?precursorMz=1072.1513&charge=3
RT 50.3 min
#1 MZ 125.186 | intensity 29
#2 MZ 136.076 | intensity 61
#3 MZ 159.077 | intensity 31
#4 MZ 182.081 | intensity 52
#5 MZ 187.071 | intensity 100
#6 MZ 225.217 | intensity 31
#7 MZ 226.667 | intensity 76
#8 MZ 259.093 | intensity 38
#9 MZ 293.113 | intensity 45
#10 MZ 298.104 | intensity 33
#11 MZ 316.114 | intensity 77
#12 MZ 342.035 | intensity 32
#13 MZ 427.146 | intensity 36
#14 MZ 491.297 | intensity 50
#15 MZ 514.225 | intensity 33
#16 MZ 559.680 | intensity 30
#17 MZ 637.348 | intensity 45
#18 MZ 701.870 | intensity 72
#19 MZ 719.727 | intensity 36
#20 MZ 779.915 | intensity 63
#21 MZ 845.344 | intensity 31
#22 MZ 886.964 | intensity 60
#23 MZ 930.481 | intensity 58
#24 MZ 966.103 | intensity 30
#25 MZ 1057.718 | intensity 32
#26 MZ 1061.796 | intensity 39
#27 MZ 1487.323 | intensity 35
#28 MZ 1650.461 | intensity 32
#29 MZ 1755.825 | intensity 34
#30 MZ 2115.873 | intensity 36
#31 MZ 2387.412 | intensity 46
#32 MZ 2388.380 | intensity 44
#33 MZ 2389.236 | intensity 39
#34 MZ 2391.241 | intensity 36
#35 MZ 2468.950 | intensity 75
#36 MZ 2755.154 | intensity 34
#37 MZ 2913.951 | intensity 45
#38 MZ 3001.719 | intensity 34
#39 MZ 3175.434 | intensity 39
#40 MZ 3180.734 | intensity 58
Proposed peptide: [TMTpro]-EK[TMTpro]DYEEVGVDSVEGEGEEEGEEY 90%
Formula: C124[13C]14H206N26[15N]4O57
Calculated monoisotopic mass: 3213.4494 Da
Share of listed intensity explained: 34%
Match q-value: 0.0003
Measured neutral mass: 3213.432 Da
Specificity: one end was not made by the enzyme
Order taken from the database: E1-D3, Y4-E5, V7-G8, V9-D10, V12-E22
Assigned peaks:
#1 MZ 125.186 | intensity 29 | annotation ?
#2 MZ 136.076 | intensity 61 | annotation imm Y
#3 MZ 159.077 | intensity 31 | annotation ?
#4 MZ 182.081 | intensity 52 | annotation y1
#5 MZ 187.071 | intensity 100 | annotation ?
#6 MZ 225.217 | intensity 31 | annotation ?
#7 MZ 226.667 | intensity 76 | annotation ?
#8 MZ 259.093 | intensity 38 | annotation ?
#9 MZ 293.113 | intensity 45 | annotation y2-H2O
#10 MZ 298.104 | intensity 33 | annotation int. EGE-H2O
#11 MZ 316.114 | intensity 77 | annotation int. EGE
#12 MZ 342.035 | intensity 32 | annotation ?
#13 MZ 427.146 | intensity 36 | annotation ?
#14 MZ 491.297 | intensity 50 | annotation b3 2+
#15 MZ 514.225 | intensity 33 | annotation ?
#16 MZ 559.680 | intensity 30 | annotation ?
#17 MZ 637.348 | intensity 45 | annotation b5 2+
#18 MZ 701.870 | intensity 72 | annotation b6 2+
#19 MZ 719.727 | intensity 36 | annotation ?
#20 MZ 779.915 | intensity 63 | annotation b8 2+
#21 MZ 845.344 | intensity 31 | annotation ?
#22 MZ 886.964 | intensity 60 | annotation b10 2+
#23 MZ 930.481 | intensity 58 | annotation b11 2+
#24 MZ 966.103 | intensity 30 | annotation ?
#25 MZ 1057.718 | intensity 32 | annotation ?
#26 MZ 1061.796 | intensity 39 | annotation ?
#27 MZ 1487.323 | intensity 35 | annotation ?
#28 MZ 1650.461 | intensity 32 | annotation ?
#29 MZ 1755.825 | intensity 34 | annotation ?
#30 MZ 2115.873 | intensity 36 | annotation ?
#31 MZ 2387.412 | intensity 46 | annotation ?
#32 MZ 2388.380 | intensity 44 | annotation ?
#33 MZ 2389.236 | intensity 39 | annotation ?
#34 MZ 2391.241 | intensity 36 | annotation ?
#35 MZ 2468.950 | intensity 75 | annotation ?
#36 MZ 2755.154 | intensity 34 | annotation ?
#37 MZ 2913.951 | intensity 45 | annotation ?
#38 MZ 3001.719 | intensity 34 | annotation ?
#39 MZ 3175.434 | intensity 39 | annotation ?
#40 MZ 3180.734 | intensity 58 | annotation ?

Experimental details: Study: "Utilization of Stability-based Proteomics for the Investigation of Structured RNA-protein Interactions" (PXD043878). The biological source of the sample is Homo sapiens. Recorded for this sample: strain: LNCaP; material: nuclear lysate. Peptides were generated by digestion with trypsin. Recorded with HCD fragmentation (instrument: Orbitrap Exploris 480).